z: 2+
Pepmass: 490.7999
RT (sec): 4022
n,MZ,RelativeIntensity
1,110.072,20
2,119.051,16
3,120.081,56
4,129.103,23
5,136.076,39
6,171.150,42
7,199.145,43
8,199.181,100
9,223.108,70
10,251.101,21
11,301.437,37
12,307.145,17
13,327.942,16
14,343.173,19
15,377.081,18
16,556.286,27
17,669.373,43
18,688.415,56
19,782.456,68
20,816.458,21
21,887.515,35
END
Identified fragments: 556.29 -> y4; 669.37 -> y5; 782.46 -> y6; 199.15 -> b2; 171.15 -> a2; 120.08 -> Imm-F; 136.08 -> Imm-Y
Rank 1: VVILFAYR
Probability correct: 0.90
Lower-ranked matches: none in contention
Modifications: none
Formula: C49H77N11O10
Mass error: -0.2 ppm
Backbone bonds with an ion: 3 of 7
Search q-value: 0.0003
Protein: C-reactive protein 3 isoform X1 (crp3, A0AB32TJM2)
Location: 251-258

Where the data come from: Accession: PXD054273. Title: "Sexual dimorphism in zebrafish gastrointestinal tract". Derived from Danio rerio. Experimental condition: material: gastrointestinal tract. The proteins underwent trypsin digestion. These are HCD spectra acquired on Q Exactive HF.